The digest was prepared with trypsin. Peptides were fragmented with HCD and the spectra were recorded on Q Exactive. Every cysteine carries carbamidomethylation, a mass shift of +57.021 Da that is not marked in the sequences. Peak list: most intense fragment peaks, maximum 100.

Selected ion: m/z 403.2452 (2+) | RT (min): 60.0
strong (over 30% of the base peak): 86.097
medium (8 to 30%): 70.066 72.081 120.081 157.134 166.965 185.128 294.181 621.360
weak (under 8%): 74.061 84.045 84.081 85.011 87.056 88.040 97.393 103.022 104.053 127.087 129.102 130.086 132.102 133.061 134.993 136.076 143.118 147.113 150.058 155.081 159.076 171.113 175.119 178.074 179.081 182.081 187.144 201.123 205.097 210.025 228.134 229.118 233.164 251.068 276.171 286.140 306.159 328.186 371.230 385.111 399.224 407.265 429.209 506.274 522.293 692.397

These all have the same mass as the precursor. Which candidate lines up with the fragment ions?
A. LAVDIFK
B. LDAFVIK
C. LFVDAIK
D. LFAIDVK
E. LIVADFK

Result: A, LAVDIFK.

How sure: near certain, 99%
Ions assigned:
mz,ion
86.097,immonium L/I
157.134,a2
185.128,b2
294.181,y2
72.081,immonium V
120.081,immonium F
621.360,y5
692.397,y6
147.113,y1
407.265,y3
129.102,y1-H2O
286.140,internal-AVD
522.293,y4
84.081,immonium K-NH3
328.186,internal-VDI
143.118,internal-AV-CO
130.086,y1-NH3
276.171,y2-H2O
201.123,internal-DI-CO
399.224,b4
371.230,a4
229.118,internal-DI
171.113,internal-AV
88.040,immonium D